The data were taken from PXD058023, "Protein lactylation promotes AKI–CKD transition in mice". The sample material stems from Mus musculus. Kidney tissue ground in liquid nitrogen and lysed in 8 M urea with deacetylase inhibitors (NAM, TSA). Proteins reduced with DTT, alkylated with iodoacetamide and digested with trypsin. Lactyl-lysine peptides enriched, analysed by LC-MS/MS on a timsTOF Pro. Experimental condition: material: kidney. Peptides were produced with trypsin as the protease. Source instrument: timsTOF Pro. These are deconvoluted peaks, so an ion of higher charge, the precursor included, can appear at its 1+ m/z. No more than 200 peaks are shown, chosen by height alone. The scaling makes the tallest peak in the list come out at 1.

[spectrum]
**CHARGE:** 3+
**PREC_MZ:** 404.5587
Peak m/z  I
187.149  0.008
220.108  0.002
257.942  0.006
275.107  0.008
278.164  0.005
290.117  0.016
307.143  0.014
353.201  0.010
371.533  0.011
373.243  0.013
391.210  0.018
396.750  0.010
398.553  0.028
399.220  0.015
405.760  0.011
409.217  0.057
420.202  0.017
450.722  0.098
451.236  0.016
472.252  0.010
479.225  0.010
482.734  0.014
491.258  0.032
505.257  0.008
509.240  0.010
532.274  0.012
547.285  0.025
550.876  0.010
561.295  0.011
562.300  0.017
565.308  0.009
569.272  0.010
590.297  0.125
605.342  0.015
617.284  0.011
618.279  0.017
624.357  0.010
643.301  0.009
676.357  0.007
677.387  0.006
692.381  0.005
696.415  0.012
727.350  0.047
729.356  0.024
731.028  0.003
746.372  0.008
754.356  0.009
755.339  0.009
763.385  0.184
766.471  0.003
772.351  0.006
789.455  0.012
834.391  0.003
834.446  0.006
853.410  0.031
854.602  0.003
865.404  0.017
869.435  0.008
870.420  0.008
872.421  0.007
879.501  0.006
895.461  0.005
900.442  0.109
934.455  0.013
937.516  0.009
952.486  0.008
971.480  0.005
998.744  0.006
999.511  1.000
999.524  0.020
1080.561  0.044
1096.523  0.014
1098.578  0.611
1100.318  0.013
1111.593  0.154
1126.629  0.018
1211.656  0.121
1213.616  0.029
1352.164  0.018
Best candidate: IVVHK(+86.04)ESGEK, probability 0.60 / IVVHKESGEK(+86.04), probability 0.20
Same sequence; the site is what is uncertain.
Protein match: Murinoglobulin-1 (Mug1, P28665)
Location: 205-214
Species: Mus musculus
Precursor neutral mass: 1210.654 Da
Peak annotations under the best match: 420.202 is y4, 763.385 is y6, 900.442 is y7, 450.722 is y7²⁺, 999.511 is y8, 1098.578 is y9, 879.501 is b7, 491.258 is y8-H2O²⁺, 1080.561 is y9-H2O, 398.553 is precursor-H2O³⁺, 1211.656 is precursor